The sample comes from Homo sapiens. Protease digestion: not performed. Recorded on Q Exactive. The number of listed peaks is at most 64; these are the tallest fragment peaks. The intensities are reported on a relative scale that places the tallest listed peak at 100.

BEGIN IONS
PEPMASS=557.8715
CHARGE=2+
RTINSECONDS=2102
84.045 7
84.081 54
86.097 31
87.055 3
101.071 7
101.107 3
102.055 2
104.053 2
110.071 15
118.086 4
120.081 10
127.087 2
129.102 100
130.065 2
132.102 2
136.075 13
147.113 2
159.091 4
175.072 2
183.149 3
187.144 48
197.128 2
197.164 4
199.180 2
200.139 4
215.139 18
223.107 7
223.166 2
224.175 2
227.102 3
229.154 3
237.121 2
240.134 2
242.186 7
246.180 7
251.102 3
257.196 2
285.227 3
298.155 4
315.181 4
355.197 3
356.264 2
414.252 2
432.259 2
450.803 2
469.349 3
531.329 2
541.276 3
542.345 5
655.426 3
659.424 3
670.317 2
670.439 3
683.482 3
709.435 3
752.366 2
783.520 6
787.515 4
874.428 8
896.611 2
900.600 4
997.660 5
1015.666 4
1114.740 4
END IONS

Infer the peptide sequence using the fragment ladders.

Precursor (2+) at m/z 557.8715: neutral mass 1113.728 Da.

y ions, from the C-terminus, starting at water plus a proton (19.018):
y1 118.086: +99.068 = V
y2 246.180: +128.094 = K
y3 432.259: +186.079 = W
y4 531.329: +99.070 = V
y5 659.424: +128.095 = K
y6 787.515: +128.091 = K
y7 900.600: +113.085 = L/I
From the last y ion up to MH+: 214.14 = possibly L/I + T (order not shown)

Reading from the N-terminal end, the b series starts at a proton (1.007):
b2 215.139: +214.132 = possibly L/I + T (order not shown)
b(n) 683.482: +468.343 = residues not identified by this step
b(n) 997.660: +314.178 = possibly K + W (order not shown)
What remains between the final b ion and the whole peptide (MH+, less water)? 99.07 = V

The steps fix {214.132}LKKVWKV, where a mass stands for residues that they leave open. L = Leu or Ile.

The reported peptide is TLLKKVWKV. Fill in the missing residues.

214.132: TL, 214.132 by calculation
Its calculated mass is 1113.727 Da, and the precursor gives 1113.728.

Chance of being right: 0.99
Annotated peaks: 84.081 [imm K-NH3], 86.097 [imm L/I], 101.107 [imm K], 118.086 [y1], 159.091 [imm W], 187.144 [a2], 197.128 [b2-H2O], 215.139 [b2], 229.154 [y2-NH3], 246.180 [y2], 356.264 [int. KKV], 414.252 [y3-H2O], 432.259 [y3], 450.803 [y7++], 469.349 [int. LKKV], 531.329 [y4], 542.345 [int. KKVW], 659.424 [y5], 683.482 [b6], 787.515 [y6], 900.600 [y7], 997.660 [b8], 1114.740 [precursor]